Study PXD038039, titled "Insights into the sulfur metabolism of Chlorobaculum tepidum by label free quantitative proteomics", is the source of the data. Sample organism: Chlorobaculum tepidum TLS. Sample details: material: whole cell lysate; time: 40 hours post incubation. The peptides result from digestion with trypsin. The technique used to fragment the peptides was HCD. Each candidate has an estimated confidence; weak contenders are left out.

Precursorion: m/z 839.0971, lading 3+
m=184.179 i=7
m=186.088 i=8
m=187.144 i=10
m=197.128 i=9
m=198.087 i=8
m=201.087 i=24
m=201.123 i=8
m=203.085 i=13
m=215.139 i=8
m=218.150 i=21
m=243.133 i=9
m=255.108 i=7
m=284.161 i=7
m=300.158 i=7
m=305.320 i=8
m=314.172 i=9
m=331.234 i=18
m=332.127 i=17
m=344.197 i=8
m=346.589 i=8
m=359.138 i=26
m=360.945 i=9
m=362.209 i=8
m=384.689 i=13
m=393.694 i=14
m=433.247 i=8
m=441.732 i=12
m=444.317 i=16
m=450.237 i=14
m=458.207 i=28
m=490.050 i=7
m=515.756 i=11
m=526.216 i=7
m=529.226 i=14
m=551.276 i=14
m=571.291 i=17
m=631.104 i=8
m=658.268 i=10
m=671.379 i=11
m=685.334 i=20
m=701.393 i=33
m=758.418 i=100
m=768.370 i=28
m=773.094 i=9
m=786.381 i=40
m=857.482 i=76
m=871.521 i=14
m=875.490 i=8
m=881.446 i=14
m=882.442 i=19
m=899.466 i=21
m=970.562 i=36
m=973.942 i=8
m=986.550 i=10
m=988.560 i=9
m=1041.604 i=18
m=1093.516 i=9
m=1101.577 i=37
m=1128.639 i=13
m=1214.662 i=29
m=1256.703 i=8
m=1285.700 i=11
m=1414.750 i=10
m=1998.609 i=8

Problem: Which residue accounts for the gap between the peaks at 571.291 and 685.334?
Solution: The gap is 114.043, which matches asparagine (N), residue mass 114.043.

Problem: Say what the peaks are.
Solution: 201.123: y2-NH3, 218.150: y2, 314.172: internal EAL, 331.234: y3, 332.127: internal MAE, 359.138: b3, 444.317: y4, 458.207: b4, 571.291: b5, 685.334: b6, 768.370: b7-H2O, 786.381: b7, 871.521: y8, 882.442: b8-NH3, 899.466: b8, 986.550: y9, 1101.577: y10, 1214.662: y11, 1285.700: y12, 1414.750: y13

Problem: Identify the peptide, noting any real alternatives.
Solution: PNM(+15.99)VLNTIMAEALDDLNAEILAK
Estimated confidence: 98%

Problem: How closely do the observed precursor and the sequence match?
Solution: Calc. m/z 839.0976, error -0.6 ppm.

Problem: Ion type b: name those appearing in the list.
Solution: b3, b4, b5, b6, b7 and b8.